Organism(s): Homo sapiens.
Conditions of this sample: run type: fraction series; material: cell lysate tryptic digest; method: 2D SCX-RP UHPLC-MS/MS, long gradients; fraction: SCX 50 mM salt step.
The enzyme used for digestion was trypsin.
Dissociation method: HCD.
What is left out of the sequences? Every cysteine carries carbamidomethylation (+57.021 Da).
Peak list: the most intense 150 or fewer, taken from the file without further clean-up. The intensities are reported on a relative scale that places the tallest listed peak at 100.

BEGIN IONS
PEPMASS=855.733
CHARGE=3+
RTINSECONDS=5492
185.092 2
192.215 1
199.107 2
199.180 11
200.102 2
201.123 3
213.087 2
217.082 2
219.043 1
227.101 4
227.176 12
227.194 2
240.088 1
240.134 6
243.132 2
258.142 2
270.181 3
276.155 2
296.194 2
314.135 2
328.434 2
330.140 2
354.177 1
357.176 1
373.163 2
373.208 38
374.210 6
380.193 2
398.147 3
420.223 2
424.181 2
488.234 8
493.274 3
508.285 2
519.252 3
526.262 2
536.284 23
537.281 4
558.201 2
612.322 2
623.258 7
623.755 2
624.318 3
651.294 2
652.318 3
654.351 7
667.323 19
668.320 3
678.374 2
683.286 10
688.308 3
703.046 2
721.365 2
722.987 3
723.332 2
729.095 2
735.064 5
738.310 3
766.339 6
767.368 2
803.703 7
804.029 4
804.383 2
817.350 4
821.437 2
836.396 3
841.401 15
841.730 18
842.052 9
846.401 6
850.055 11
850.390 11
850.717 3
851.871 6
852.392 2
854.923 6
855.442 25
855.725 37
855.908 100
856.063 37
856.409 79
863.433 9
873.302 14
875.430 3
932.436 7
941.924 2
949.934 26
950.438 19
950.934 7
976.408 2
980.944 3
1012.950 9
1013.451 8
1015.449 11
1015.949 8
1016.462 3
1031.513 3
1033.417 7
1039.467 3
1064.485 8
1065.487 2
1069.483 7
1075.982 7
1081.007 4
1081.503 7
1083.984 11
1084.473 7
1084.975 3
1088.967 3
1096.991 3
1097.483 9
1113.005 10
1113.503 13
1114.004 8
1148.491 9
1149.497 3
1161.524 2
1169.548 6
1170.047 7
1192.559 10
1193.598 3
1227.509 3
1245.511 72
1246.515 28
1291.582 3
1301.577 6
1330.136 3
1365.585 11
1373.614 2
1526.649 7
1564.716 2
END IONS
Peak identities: 185.092 int(PD-CO), 199.107 int(PE-CO), 213.087 int(PD), 217.082 int(DT), 227.101 int(PE), 243.132 int(LE), 258.142 y2-H2O, 270.181 b2, 276.155 y2, 314.135 int(PDT), 330.140 int(SNQ), 373.208 y3, 374.210 y3 13C, 380.193 int(LEH), 398.147 int(EHM), 488.234 y4, 508.285 a4, 526.262 int(PVSNQ), 536.284 b4, 558.201 int(PDTDE), 623.258 y11++, 623.755 y11++ 13C, 652.318 b11-NH3++, 654.351 int(PVSNQK), 667.323 b5, 668.320 b5 13C, 688.308 y6, 722.987 y19+++, 803.703 y21+++, 817.350 y7, 850.055 precursor-NH3+++, 850.390 precursor-NH3+++ 13C, 850.717 precursor-NH3+++ 13C2, 851.871 y15++, 855.725 precursor+++, 856.063 precursor+++ 13C, 863.433 b7, 949.934 y17++, 950.438 y17++ 13C, 950.934 y17++ 13C2, 1015.449 y18++, 1015.949 y18++ 13C, 1033.417 y9, 1039.467 b18++, 1083.984 y19++, 1096.991 b19++, 1148.491 y20++, 1192.559 b10, 1227.509 y11-H2O, 1245.511 y11, 1246.515 y11 13C, 1373.614 y12
Possible sequences:
* (carb)-ILEHMPVSNQKPDTDEAEDPEK [confident, 99%]
PTMs: carbamylation on the N-terminus | Matched intensity: 47% | Bonds covered: 14 of 21 | Protein match: Probable ATP-dependent RNA helicase DDX23 (DDX23, Q9BUQ8) | Position in protein: 566-587 | Species: Homo sapiens | Order taken from the database: P6-V7, S8-Q10, P12-D13, T14-D15, A17-E18, E21-K22